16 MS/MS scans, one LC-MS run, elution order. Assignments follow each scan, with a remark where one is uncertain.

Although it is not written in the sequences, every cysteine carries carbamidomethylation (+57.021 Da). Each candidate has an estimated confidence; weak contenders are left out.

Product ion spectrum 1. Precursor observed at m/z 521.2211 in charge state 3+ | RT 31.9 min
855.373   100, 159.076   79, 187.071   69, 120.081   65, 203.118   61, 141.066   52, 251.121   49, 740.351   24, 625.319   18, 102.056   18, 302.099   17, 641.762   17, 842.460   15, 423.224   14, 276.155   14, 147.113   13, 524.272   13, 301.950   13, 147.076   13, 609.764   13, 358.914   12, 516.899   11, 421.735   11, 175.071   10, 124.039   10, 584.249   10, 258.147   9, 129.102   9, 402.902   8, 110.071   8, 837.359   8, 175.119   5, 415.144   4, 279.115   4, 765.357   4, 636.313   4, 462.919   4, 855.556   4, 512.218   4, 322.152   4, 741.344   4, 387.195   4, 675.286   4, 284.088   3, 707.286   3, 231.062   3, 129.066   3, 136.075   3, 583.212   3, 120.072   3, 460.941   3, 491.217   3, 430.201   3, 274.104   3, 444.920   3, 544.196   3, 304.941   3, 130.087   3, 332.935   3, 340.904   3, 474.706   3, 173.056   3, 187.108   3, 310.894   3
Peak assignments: 175.119 (y1 +R); 322.152 (y2 +M(ox)); 636.313 (y5 +GKE); 765.357 (y6 +E); 491.217 (y8++ +SE); 584.249 (y10++ +GE); 641.762 (y11++ +D); 707.286 (y12++ +M); 279.115 (b2 +FM); 387.195 (y3-CH4SO); 609.764 (y11-CH4SO++); 675.286 (y12-CH4SO++); 251.121 (a2); 102.056 (E immonium); 120.081 (F immonium)
Putative peptide: FMDGESEEGKEM(ox)R picked at isotope +1
Confidence in the match: likely, 80%
Other candidates: something unlisted [long shot, 20%]

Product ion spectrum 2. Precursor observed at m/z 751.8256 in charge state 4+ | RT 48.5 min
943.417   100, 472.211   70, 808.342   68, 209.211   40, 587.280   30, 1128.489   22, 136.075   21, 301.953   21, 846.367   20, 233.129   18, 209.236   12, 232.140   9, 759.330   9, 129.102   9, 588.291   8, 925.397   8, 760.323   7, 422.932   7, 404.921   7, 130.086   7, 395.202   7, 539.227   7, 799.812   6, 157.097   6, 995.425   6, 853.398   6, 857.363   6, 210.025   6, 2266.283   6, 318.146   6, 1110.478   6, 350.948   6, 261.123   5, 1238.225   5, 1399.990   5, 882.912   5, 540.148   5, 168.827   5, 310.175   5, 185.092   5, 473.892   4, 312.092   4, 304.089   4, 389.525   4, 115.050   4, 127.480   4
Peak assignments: 310.175 (y2 +YK); 587.280 (y5 +GGY); 759.330 (y7 +GN(deam)); 846.367 (y8 +S); 943.417 (y9 +P); 472.211 (y9++); 1128.489 (y12 +GGA); 185.092 (b2 +SP); 1110.478 (b9); 808.342 (b13++); 539.227 (b13+++); 995.425 (b17++); 129.102 (y1-H2O); 130.086 (y1-NH3); 925.397 (y9-H2O); 857.363 (y17-NH3++); 799.812 (b13-NH3++); 157.097 (a2); 115.050 (int. GG); 233.129 (int. PY-CO); 261.123 (int. PY); 318.146 (int. PYG); 136.075 (Y immonium)
Putative peptide: SPQVNHM(ox)HYYNNNPYGGAPSGN(deam)GGYYK picked at isotope +1
Confidence in the match: very likely, 90%
Other candidates: none
Share of listed intensity explained: 70%

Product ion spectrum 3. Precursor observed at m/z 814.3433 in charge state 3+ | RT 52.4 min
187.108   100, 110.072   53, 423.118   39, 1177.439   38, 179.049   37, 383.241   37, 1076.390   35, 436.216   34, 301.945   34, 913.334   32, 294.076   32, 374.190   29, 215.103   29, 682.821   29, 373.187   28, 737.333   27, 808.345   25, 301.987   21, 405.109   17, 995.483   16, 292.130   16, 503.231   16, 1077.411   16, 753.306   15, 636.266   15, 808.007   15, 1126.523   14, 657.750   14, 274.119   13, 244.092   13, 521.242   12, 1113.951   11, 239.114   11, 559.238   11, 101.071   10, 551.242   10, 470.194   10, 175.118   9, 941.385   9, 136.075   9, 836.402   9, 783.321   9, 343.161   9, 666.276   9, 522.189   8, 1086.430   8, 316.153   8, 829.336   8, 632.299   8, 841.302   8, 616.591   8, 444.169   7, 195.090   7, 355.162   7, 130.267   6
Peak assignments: 175.118 (y1 +R); 436.216 (y4 +SSS); 551.242 (y5 +D); 666.276 (y6 +D); 753.306 (y7 +S); 913.334 (y8 +C); 1076.390 (y9 +Y); 1177.439 (y10 +T); 657.750 (y11++ +H); 829.336 (y14++ +LVM); 941.385 (y16++ +HS); 215.103 (b2 +DV); 343.161 (b3 +Q); 559.238 (b5 +DT); 783.321 (b7 +HS); 995.483 (b9 +LV); 1126.523 (b10 +M); 632.299 (b11++ +H); 682.821 (b12++ +T); 187.108 (a2); 808.007 (parent-H2O+++); 808.345 (parent-NH3+++); 239.114 (int. TH); 244.092 (int. QD); 101.071 (Q immonium); 110.072 (H immonium); 136.075 (Y immonium)
Putative peptide: DVQDTHSLVMHTYCSDDSSSR picked at isotope +1
Confidence in the match: near certain, 99%
Other candidates: none
Share of listed intensity explained: 54%

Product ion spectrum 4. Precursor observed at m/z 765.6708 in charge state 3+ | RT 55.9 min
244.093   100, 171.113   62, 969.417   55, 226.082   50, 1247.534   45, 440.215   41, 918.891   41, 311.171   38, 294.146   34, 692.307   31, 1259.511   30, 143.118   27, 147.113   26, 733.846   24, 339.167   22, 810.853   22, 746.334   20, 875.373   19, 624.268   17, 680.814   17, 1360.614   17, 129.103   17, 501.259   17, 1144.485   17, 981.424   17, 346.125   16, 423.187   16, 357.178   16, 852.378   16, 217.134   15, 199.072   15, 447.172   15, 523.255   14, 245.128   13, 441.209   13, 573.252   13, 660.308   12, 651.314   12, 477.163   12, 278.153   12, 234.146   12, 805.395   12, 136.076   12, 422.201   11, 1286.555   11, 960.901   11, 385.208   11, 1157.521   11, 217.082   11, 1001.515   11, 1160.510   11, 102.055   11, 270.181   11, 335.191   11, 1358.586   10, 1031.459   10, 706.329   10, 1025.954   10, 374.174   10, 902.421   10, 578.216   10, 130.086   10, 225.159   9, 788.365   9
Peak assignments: 147.113 (y1 +K); 278.153 (y2 +M); 523.255 (y5 +SSA); 651.314 (y6 +Q); 788.365 (y7 +H); 902.421 (y8 +N); 1031.459 (y9 +E); 1160.510 (y10 +E); 1247.534 (y11 +S); 624.268 (y11++); 1360.614 (y12 +I); 680.814 (y12++); 746.334 (y13++ +M); 810.853 (y14++ +E); 875.373 (y15++ +E); 918.891 (y16++ +S); 969.417 (y17++ +T); 1025.954 (y18++ +I); 244.093 (b2 +EN); 357.178 (b3 +I); 129.103 (y1-H2O); 130.086 (y1-NH3); 960.901 (y17-NH3++); 226.082 (b2-H2O); 339.167 (b3-H2O); 440.215 (b4-H2O); 102.055 (a1); 199.072 (int. SE-H2O); 217.082 (int. SE); 346.125 (int. SEE); 374.174 (int. EMI); 447.172 (int. TSEE); 477.163 (int. SEEM)
Putative peptide: ENITSEEMISEENHQSSAMK picked at isotope +1
Confidence in the match: near certain, 99%
Other candidates: none
Share of listed intensity explained: 57%

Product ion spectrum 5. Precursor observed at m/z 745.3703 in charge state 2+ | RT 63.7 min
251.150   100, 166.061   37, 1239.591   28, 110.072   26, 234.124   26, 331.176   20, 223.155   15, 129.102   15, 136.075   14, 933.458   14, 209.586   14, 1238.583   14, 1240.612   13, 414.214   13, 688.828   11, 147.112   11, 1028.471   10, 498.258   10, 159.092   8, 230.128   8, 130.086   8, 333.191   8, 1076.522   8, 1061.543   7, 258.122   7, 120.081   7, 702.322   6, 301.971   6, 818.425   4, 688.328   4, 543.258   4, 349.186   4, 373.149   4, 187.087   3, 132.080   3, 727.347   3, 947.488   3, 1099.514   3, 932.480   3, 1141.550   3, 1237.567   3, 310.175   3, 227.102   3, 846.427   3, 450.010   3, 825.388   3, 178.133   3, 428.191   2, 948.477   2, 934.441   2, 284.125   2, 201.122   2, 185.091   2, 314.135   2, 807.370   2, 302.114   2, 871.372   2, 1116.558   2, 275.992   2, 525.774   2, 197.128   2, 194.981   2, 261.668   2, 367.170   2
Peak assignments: 147.112 (y1 +K); 349.186 (y2 +W(ox)); 846.427 (y7); 947.488 (y8 +T); 1076.522 (y9 +E); 1239.591 (y10 +Y); 688.828 (y11++ +H); 251.150 (b2 +IH); 414.214 (b3 +Y); 543.258 (b4 +E); 1028.471 (b9); 1141.550 (b10 +I); 129.102 (y1-H2O); 130.086 (y1-NH3); 331.176 (y2-H2O); 727.347 (b6-H2O); 223.155 (a2); 227.102 (int. PE); 284.125 (int. GPE); 110.072 (H immonium); 136.075 (Y immonium); 159.092 (W immonium)
Putative peptide: IHYETTGPEIW(ox)K
Confidence in the match: very likely, 90%
Other candidates: none
Share of listed intensity explained: 56%

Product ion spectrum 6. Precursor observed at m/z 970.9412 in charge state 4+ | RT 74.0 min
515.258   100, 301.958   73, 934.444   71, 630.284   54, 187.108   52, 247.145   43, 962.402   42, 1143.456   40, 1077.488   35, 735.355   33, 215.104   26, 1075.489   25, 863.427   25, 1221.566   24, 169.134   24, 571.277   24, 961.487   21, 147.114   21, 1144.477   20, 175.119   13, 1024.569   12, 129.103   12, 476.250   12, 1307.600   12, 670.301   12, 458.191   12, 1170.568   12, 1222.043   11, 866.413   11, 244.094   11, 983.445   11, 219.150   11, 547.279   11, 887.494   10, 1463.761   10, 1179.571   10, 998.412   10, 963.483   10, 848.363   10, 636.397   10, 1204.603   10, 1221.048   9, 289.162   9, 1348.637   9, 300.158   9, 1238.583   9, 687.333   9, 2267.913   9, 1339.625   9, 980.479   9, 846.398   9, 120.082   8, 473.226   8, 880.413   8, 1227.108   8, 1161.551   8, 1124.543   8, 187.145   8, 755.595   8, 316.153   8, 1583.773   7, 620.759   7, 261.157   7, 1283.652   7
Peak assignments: 175.119 (y1 +R); 636.397 (y5); 1221.048 (y21++); 880.413 (y23+++ +VV); 1143.456 (b10); 620.759 (b11++ +P); 670.301 (b12++ +V)
Putative peptide: HLGAECSLDCPVVSSISQYDACM(ox)EVTDSDHKPVR picked at isotope +2
Confidence in the match: toss-up, 60%
Other candidates: something unlisted [toss-up, 40%]

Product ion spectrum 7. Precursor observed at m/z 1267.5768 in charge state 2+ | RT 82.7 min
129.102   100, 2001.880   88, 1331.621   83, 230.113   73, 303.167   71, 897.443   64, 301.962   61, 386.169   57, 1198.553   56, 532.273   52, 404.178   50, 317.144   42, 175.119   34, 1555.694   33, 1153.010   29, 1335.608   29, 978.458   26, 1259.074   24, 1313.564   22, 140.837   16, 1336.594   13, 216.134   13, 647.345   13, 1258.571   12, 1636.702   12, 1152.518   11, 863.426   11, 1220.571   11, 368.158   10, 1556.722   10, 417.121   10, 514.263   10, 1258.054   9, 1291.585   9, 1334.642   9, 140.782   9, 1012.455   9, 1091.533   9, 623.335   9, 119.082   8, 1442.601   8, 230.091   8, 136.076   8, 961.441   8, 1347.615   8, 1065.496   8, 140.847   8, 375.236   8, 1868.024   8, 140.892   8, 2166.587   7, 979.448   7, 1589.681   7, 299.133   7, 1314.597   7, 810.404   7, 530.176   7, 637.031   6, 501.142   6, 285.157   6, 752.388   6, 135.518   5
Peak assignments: 175.119 (y1 +R); 375.236 (y3 +TV); 647.345 (y6 +SGQ); 810.404 (y7 +Y); 897.443 (y8 +S); 1012.455 (y9 +D); 1198.553 (y10 +W); 1313.564 (y11 +D); 1442.601 (y12 +E); 1555.694 (y13 +I); 2001.880 (y17); 1065.496 (y18++ +K); 1152.518 (y20++ +SS); 230.113 (b2 +TQ); 317.144 (b3 +S); 404.178 (b4 +S); 532.273 (b5 +K); 863.426 (b8 +PSF); 978.458 (b9 +D); 1091.533 (b10 +I); 1220.571 (b11 +E); 1335.608 (b12 +D); 1636.702 (b14 +WD); 299.133 (b3-H2O); 386.169 (b4-H2O); 514.263 (b5-H2O); 961.441 (b9-NH3); 1258.054 (parent-H2O++); 1258.571 (parent-NH3++); 216.134 (int. SK); 285.157 (int. SSK-H2O); 303.167 (int. SSK); 136.076 (Y immonium); 1153.010 (y20++ M+1); 1259.074 (parent-NH3++ M+1)
Putative peptide: TQSSKPSFDIEDWDSYSGQTVR picked at isotope +1
Confidence in the match: near certain, 99%
Other candidates: none
Share of listed intensity explained: 68%

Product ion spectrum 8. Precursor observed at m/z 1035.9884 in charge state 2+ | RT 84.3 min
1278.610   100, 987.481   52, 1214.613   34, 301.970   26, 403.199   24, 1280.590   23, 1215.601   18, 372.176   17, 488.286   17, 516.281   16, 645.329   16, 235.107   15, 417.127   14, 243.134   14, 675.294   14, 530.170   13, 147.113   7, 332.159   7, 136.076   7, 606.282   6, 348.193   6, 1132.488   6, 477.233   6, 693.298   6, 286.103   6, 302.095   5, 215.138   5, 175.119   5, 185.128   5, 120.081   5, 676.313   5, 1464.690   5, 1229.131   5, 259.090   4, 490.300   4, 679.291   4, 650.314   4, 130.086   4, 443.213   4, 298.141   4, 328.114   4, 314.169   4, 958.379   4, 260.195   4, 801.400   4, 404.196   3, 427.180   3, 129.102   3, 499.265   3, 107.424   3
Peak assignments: 147.113 (y1 +K); 650.314 (y5); 1278.610 (y11); 1464.690 (y13 +SV); 235.107 (b2 +YA); 348.193 (b3 +L); 477.233 (b4 +E); 606.282 (b5 +E); 693.298 (b6 +S); 129.102 (y1-H2O); 130.086 (y1-NH3); 1214.613 (y11-CH4SO); 675.294 (b6-H2O); 298.141 (int. PEA); 314.169 (int. ALE); 372.176 (int. LEE); 403.199 (int. AAM(ox)I); 443.213 (int. ALEE); 136.076 (Y immonium)
Putative peptide: YALEESVPEAAM(ox)ICTLEK picked at isotope +1
Confidence in the match: very likely, 90%
Other candidates: none
Share of listed intensity explained: 47%

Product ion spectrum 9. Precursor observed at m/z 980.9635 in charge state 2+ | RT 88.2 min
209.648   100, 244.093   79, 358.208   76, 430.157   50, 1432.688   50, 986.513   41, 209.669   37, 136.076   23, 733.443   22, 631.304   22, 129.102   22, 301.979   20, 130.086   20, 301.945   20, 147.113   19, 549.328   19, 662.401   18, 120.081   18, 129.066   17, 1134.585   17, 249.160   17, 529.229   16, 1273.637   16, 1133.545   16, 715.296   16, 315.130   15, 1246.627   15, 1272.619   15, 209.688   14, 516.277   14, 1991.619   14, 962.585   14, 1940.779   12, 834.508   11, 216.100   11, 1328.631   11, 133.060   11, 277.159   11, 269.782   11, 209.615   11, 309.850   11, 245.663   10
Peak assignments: 147.113 (y1 +K); 358.208 (y3 +PN); 516.277 (y5 +GT); 631.304 (y6 +D); 986.513 (y9 +LEL); 1133.545 (y10 +M(ox)); 1246.627 (y11 +L); 1432.688 (y13 +DA); 244.093 (b2 +N(deam)Q); 315.130 (b3 +A); 430.157 (b4 +D); 529.229 (b5 +V); 715.296 (b7 +DA); 129.102 (y1-H2O); 130.086 (y1-NH3); 216.100 (a2)
Putative peptide: N(deam)QADVDALM(ox)LELDGTPNK
Confidence in the match: likely, 80%
Other candidates: NQ(deam)ADVDALM(ox)LELDGTPNK [long shot, 20%]

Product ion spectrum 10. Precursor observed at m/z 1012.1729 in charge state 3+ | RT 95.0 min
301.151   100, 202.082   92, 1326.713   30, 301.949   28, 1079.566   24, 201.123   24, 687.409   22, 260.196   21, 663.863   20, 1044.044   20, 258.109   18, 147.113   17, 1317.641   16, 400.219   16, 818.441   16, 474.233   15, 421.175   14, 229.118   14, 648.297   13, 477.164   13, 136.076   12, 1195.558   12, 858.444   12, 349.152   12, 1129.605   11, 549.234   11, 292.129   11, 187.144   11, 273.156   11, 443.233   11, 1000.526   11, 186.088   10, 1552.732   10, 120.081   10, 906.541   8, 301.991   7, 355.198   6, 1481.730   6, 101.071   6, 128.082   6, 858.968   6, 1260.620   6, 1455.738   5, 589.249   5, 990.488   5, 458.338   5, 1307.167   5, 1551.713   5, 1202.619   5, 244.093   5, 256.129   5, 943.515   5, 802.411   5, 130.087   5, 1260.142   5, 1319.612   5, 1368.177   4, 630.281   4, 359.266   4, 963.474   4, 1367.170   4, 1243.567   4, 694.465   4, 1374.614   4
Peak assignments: 147.113 (y1 +K); 260.196 (y2 +I); 359.266 (y3 +V); 458.338 (y4 +V); 694.465 (y6 +HV); 906.541 (y8 +PD); 1326.713 (y12); 663.863 (y12++); 1455.738 (y13 +E); 858.444 (y15++ +LF); 943.515 (y17++ +GI); 1000.526 (y18++ +N); 1044.044 (y19++ +S); 1079.566 (y20++ +A); 1202.619 (y22++ +M(ox)V); 1260.142 (y23++ +D); 1317.641 (y24++ +D); 1367.170 (y25++ +V); 202.082 (b2 +SN); 301.151 (b3 +V); 400.219 (b4 +V); 630.281 (b6 +DD); 130.087 (y1-NH3); 273.156 (a3); 477.164 (int. VDDM(ox)); 120.081 (F immonium)
Putative peptide: SNVVDDM(ox)VASNGILFEPGEHPDHVVVIK picked at isotope +1
Confidence in the match: near certain, 99%
Other candidates: none
Share of listed intensity explained: 55%

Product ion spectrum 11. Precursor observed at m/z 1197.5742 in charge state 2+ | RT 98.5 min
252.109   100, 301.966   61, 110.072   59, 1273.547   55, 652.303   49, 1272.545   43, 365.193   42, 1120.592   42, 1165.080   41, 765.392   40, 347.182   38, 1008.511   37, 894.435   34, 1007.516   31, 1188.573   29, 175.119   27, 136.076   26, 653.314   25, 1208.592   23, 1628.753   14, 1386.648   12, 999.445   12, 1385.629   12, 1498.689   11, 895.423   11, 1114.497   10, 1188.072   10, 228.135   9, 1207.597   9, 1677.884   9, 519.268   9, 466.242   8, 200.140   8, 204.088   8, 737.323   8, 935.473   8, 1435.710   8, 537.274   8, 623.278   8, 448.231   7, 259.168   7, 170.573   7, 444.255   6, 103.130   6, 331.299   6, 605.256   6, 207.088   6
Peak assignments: 175.119 (y1 +R); 623.278 (y5); 737.323 (y6 +N); 999.445 (y8 +YV); 1114.497 (y9 +D); 1272.545 (y11 +SA); 1385.629 (y12 +I); 252.109 (b2 +HN); 365.193 (b3 +I); 466.242 (b4 +T); 537.274 (b5 +A); 652.303 (b6 +D); 765.392 (b7 +I); 894.435 (b8 +E); 1007.516 (b9 +L); 1120.592 (b10 +I); 347.182 (b3-H2O); 448.231 (b4-H2O); 519.268 (b5-H2O); 1188.072 (parent-NH3++); 200.140 (int. NI-CO); 228.135 (int. NI); 110.072 (H immonium); 136.076 (Y immonium); 1008.511 (b9 M+1); 1188.573 (parent-NH3++ M+1); 1273.547 (y11 M+1)
Putative peptide: HNITADIELISADYVNTAM(ox)ER picked at isotope +2
Confidence in the match: near certain, 99%
Other candidates: none
Share of listed intensity explained: 73%

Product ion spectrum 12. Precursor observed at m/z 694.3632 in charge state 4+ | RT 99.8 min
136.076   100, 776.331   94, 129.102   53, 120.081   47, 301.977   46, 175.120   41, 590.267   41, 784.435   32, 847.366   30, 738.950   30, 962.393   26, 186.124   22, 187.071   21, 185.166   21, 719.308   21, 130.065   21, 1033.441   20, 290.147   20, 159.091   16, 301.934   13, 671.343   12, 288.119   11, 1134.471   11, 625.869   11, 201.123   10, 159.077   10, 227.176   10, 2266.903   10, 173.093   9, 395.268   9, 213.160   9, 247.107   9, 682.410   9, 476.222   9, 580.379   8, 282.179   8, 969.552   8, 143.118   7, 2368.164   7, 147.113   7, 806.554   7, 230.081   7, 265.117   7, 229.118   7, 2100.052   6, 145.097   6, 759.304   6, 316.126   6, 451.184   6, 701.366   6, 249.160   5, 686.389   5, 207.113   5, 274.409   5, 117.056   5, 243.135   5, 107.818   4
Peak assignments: 175.120 (y1 +R); 290.147 (y2 +D); 476.222 (y3 +W); 590.267 (y4 +N); 719.308 (y5 +E); 776.331 (y6 +G); 847.366 (y7 +A); 962.393 (y8 +D); 1033.441 (y9 +A); 1134.471 (y10 +T); 186.124 (b2 +GK); 671.343 (b6); 784.435 (b7 +I); 969.552 (b9 +GK); 625.869 (b12++ +PAI); 682.410 (b13++ +L); 738.950 (b14++ +L); 759.304 (y6-NH3); 145.097 (int. TA-CO); 159.077 (int. EG-CO); 173.093 (int. TA); 187.071 (int. EG); 227.176 (int. II); 247.107 (int. YT-H2O); 265.117 (int. YT); 282.179 (int. PAI); 288.119 (int. TAD); 395.268 (int. PAIL); 451.184 (int. YTAD); 136.076 (Y immonium); 159.091 (W immonium)
Putative peptide: GKEGWIIGKPAILLYTADAGENWDR picked at isotope +1
Confidence in the match: near certain, 99%
Other candidates: none
Share of listed intensity explained: 67%

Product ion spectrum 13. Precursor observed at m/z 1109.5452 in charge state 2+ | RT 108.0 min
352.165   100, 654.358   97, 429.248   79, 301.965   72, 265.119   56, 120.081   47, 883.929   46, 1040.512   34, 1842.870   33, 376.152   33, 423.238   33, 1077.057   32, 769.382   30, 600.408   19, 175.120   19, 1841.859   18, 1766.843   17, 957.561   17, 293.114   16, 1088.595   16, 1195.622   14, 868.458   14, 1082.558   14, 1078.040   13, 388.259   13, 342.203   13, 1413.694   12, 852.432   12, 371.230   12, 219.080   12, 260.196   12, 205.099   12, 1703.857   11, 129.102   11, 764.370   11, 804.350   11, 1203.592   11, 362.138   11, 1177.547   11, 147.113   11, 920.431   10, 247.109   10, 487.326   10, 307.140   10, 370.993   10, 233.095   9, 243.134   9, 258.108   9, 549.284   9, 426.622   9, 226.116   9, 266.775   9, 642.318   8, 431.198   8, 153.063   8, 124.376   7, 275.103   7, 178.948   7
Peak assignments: 175.120 (y1 +R); 549.284 (y4 +NM(ox)L); 764.370 (y6 +TN); 1040.512 (y8 +LY); 1203.592 (y9 +Y); 1766.843 (y14); 883.929 (y14++); 205.099 (b2 +FG); 352.165 (b3 +F); 1177.547 (b10); 769.382 (y12-NH3++); 120.081 (F immonium)
Putative peptide: FGFVPDLTHYLYTNNM(ox)LR picked at isotope +1
Confidence in the match: very likely, 90%
Other candidates: none
Share of listed intensity explained: 29%

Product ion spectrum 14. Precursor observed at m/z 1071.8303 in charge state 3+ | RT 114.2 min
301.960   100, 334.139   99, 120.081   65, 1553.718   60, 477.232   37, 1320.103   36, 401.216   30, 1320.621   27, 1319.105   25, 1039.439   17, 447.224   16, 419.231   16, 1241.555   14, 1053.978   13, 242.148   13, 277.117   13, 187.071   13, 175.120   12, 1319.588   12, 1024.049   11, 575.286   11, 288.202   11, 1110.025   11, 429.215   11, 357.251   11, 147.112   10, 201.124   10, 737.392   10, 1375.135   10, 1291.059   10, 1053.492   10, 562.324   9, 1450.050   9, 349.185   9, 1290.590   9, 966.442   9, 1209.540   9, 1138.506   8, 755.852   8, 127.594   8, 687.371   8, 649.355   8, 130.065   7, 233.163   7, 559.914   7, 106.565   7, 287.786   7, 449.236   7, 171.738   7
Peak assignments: 175.120 (y1 +R); 349.185 (y3 +SS); 1039.439 (y10); 1138.506 (y11 +V); 1053.492 (y20++); 1110.025 (y21++ +I); 1290.590 (y24++ +VM(ox)D); 1319.105 (y25++ +G); 187.071 (b2 +EG); 334.139 (b3 +F); 447.224 (b4 +I); 575.286 (b5 +Q); 429.215 (b4-H2O); 419.231 (a4); 120.081 (F immonium)
Putative peptide: EGFIQGVM(ox)DITTTEVADHLVGGVMACDSSR picked at isotope +2
Confidence in the match: very likely, 90%
Other candidates: none
Share of listed intensity explained: 37%

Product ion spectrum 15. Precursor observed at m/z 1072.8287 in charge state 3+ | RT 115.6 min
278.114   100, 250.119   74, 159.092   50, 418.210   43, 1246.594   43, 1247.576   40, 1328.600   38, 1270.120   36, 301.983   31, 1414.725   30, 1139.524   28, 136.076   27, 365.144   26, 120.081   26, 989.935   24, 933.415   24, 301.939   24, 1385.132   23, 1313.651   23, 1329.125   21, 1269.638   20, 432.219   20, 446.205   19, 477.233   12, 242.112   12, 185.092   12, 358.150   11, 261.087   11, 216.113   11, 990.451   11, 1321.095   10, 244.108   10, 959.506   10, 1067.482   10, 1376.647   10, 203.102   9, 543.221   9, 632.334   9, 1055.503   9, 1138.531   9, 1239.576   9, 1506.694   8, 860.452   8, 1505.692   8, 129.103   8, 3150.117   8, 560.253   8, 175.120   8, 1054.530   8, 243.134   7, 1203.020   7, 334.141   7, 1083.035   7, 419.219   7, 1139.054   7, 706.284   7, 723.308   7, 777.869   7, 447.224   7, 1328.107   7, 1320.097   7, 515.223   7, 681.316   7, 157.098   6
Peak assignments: 175.120 (y1 +R); 1067.482 (y8); 1138.531 (y9 +A); 1239.576 (y10 +T); 1376.647 (y11 +H); 1505.692 (y12 +E); 933.415 (y15++ +CTV); 1139.054 (y19++); 1246.594 (y21++ +SQ); 1385.132 (y23++ +NY); 1506.694 (y25++ +GW); 203.102 (b2 +TT); 446.205 (b4 +GW); 560.253 (b5 +N); 723.308 (b6 +Y); 1328.107 (b23++); 185.092 (b2-H2O); 242.112 (b3-H2O); 543.221 (b5-NH3); 706.284 (b6-NH3); 418.210 (a4); 358.150 (int. GWN); 136.076 (Y immonium); 159.092 (W immonium); 1139.524 (y9 M+1); 1328.600 (b23++ M+1)
Putative peptide: TTGWNYSQNAIICTVEHTAENYTAWQR picked at isotope +2
Confidence in the match: near certain, 99%
Other candidates: none
Share of listed intensity explained: 39%

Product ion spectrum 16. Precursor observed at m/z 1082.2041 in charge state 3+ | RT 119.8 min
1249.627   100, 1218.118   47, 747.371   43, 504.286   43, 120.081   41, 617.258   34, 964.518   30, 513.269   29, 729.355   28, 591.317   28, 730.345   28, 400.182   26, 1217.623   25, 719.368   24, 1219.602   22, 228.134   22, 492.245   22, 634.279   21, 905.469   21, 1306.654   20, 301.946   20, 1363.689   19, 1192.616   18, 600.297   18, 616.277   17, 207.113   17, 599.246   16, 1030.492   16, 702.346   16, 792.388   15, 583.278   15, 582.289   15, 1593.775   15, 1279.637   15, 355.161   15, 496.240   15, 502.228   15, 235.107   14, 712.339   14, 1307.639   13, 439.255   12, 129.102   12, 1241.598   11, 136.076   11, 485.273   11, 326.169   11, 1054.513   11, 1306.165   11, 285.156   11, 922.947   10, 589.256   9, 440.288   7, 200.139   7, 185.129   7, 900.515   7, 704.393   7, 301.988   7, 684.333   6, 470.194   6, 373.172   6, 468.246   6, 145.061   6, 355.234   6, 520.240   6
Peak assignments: 504.286 (y4); 591.317 (y5 +S); 704.393 (y6 +L); 964.518 (y8 +PY); 1192.616 (y10 +PM); 1279.637 (y11 +S); 1593.775 (y14 +GQE); 1030.492 (y18++); 1249.627 (y22++); 1306.165 (y23++ +I); 235.107 (b2 +FS); 520.240 (b5 +N(deam)GL); 634.279 (b6 +N); 747.371 (b7 +I); 129.102 (y1-H2O); 440.288 (y4-CH4SO); 900.515 (y8-CH4SO); 1217.623 (y22-CH4SO++); 502.228 (b5-H2O); 616.277 (b6-H2O); 617.258 (b6-NH3); 729.355 (b7-H2O); 730.345 (b7-NH3); 1054.513 (b10-H2O); 207.113 (a2); 492.245 (a5); 719.368 (a7); 200.139 (int. LN-CO); 228.134 (int. LN); 285.156 (int. GLN); 326.169 (int. IPD); 373.172 (int. SN(deam)GL); 400.182 (int. N(deam)GLN); 439.255 (int. IPDL); 120.081 (F immonium); 136.076 (Y immonium); 1218.118 (y22-CH4SO++ M+1)
Putative peptide: FSN(deam)GLNIPDLISEHLGQESPMPYLSPM(ox)LK
Confidence in the match: very likely, 85%
Other candidates: something unlisted [long shot, 15%]
Share of listed intensity explained: 69%

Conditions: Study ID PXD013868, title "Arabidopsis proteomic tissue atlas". Material from Arabidopsis thaliana was analysed. Conditions of this sample: strain: Columbia-0; genotype: wild type. Proteolytic enzyme: trypsin. Fragmentation: HCD; instrument: Q Exactive HF.